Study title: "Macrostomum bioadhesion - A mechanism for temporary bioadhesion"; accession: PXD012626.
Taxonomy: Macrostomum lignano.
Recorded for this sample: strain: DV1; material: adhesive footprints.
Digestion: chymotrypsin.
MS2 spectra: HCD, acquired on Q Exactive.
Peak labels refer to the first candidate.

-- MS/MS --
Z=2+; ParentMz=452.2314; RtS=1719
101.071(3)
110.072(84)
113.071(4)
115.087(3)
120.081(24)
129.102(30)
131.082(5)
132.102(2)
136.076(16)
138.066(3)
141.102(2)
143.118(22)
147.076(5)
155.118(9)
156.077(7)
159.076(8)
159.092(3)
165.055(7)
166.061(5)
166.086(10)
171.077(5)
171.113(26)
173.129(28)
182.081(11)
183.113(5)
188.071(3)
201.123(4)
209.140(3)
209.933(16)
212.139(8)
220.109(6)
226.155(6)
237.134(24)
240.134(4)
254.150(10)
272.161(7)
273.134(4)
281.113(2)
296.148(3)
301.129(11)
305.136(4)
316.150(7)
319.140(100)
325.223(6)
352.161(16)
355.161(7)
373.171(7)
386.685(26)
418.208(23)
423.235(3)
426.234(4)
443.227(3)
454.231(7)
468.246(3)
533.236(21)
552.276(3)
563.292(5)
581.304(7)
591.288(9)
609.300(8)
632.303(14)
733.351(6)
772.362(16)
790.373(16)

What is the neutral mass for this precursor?
902.448 Da, i.e. (m/z − 1.00728) × 2.

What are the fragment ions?
319.140 (y2), 110.072 (imm(H)), 173.129 (TV-CO internal), 171.113 (b2), 386.685 (y7-H2O²⁺), 237.134 (VH internal), 418.208 (y3), 143.118 (a2), 533.236 (y4), 136.076 (imm(Y)), 352.161 (DVH internal), 790.373 (y7), 772.362 (y7-H2O), 632.303 (y5), 301.129 (y2-H2O), 182.081 (y1), 254.150 (b3-H2O), 159.076 (GT internal), 272.161 (b3), 316.150 (TVD internal), 373.171 (GTVD internal), 733.351 (y6), 183.113 (TV-H2O internal), 131.082 (GT-CO internal), 201.123 (TV internal), 443.227 (precursor-H2O²⁺), 209.140 (VH-CO internal), 468.246 (b5-H2O)

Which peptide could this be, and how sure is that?
LGTVDVHY 99%

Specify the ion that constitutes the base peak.
m/z 319.140 represents y2, namely the last 2 residues (HY), charge 1+.

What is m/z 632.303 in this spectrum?
The identity of the m/z 632.303 peak is y5: the last 5 residues (VDVHY), charge 1+.